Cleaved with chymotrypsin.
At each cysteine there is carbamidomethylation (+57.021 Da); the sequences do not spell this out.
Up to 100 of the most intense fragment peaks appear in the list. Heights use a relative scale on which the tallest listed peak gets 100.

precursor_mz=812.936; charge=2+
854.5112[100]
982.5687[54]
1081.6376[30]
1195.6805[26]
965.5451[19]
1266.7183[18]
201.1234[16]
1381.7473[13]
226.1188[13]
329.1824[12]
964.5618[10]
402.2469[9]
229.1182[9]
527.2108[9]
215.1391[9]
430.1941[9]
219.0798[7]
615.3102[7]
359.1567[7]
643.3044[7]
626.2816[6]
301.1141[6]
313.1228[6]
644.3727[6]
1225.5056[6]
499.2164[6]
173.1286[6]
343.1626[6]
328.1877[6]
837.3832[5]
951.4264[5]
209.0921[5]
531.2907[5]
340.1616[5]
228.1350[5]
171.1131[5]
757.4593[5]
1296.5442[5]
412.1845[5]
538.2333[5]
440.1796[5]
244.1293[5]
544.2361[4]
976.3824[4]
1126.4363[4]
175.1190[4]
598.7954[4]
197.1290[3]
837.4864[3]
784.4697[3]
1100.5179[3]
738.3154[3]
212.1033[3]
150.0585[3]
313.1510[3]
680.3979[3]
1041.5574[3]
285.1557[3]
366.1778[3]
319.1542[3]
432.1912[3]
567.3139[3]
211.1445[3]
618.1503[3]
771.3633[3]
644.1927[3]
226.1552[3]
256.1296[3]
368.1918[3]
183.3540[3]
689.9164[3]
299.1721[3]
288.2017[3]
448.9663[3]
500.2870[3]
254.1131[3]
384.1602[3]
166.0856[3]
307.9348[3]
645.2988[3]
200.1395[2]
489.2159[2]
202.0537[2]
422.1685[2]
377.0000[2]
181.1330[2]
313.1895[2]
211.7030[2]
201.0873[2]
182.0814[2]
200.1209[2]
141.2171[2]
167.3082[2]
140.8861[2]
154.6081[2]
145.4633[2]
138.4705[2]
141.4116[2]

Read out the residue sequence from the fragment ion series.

The precursor ion at m/z 812.936 carries charge 2+, so its neutral mass is 1623.857 Da.

y series (read from the C-terminus; start 19.018, water plus a proton):
y1 175.1190: +156.1012 = R
y2 288.2017: +113.0827 = L/I
y3 402.2469: +114.0452 = N
y4 531.2907: +129.0438 = E
y5 644.3727: +113.0820 = L/I
y6 757.4593: +113.0866 = L/I
y7 854.5112: +97.0519 = P
y8 982.5687: +128.0575 = Q
y9 1081.6376: +99.0689 = V
y10 1195.6805: +114.0429 = N
y11 1266.7183: +71.0378 = A
y12 1381.7473: +115.0290 = D
What remains between the final y ion and the whole peptide (MH+)? 243.12 = maybe D + K, or G + W, or R + S; order not shown

b ions in order from the N-terminus, measured from a proton (1.007):
b2 244.1293: +243.1220 = maybe D + K, or R + S; order not shown
b3 359.1567: +115.0274 = D
b4 430.1941: +71.0374 = A
b5 544.2361: +114.0420 = N
b6 643.3044: +99.0683 = V
b7 771.3633: +128.0589 = Q

Sequence with mass gaps: (243.1220 Da)DANVQPLLENLR. L stands for leucine or isoleucine, which have the same mass.

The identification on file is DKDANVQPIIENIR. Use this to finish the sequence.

243.1220: DK, 243.122 by calculation
The whole peptide comes to 1623.858 Da, against 1623.857 measured.

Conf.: confident, 99%
Fragment annotation: 854.5112 is y7; 982.5687 is y8; 1081.6376 is y9; 1195.6805 is y10; 965.5451 is y8-NH3; 1266.7183 is y11; 1381.7473 is y12; 226.1188 is b2-H2O; 964.5618 is y8-H2O; 402.2469 is y3; 527.2108 is b5-NH3; 430.1941 is b4; 615.3102 is a6; 359.1567 is b3; 643.3044 is b6; 626.2816 is b6-NH3; 301.1141 is DAN internal; 644.3727 is y5; 531.2907 is y4; 228.1350 is VQ internal; 757.4593 is y6; 412.1845 is b4-H2O; 244.1293 is b2; 544.2361 is b5; 175.1190 is y1; 837.4864 is y7-NH3; 680.3979 is PIIENI internal; 285.1557 is ANV internal; 567.3139 is PIIEN internal; 211.1445 is PI internal; 771.3633 is b7; 288.2017 is y2; 200.1395 is VQ-CO internal